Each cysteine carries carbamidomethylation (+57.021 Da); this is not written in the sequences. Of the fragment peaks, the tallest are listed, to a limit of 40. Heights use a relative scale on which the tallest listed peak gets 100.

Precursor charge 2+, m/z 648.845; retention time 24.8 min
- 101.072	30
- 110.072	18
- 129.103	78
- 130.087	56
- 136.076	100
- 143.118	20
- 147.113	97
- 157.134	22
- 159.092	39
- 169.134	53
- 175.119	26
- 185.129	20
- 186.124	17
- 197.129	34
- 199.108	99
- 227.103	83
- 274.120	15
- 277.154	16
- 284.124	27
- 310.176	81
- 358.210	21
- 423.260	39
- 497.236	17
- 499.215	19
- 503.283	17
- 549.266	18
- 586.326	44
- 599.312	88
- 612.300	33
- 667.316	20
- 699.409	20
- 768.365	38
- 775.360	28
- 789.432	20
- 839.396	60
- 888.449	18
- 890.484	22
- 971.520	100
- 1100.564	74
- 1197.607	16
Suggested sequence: VPEGSQLYLYK
Chance of being right: 0.99
Alternative assignments: none found
Calculated mass: 1295.6762 Da
Explained intensity: 72%
Backbone bonds with an ion: 8 of 10
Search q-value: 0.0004
Precursor neutral mass: 1295.675 Da
Peaks accounted for:
136.076: Y immonium
971.520: y_8
199.108: internal PE-CO
147.113: y_1
599.312: y_10++
227.103: internal PE
310.176: y_2
129.103: y_1-H2O
1100.564: y_9
130.087: y_1-NH3
169.134: a_2
586.326: y_4
423.260: y_3
197.129: b_2
612.300: internal PEGSQL
101.072: Q immonium
284.124: internal PEG
699.409: y_5
499.215: internal PEGSQ
1197.607: y_10
277.154: internal LY

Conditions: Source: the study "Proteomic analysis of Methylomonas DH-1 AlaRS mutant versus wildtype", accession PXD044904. organism=Methylomonas sp. Experimental condition: strain: DH-1; material: cells; medium: nitrate mineral salts medium with 20% methane. Digested with trypsin. The fragmentation method was HCD, and the measurements were made on Q Exactive Plus.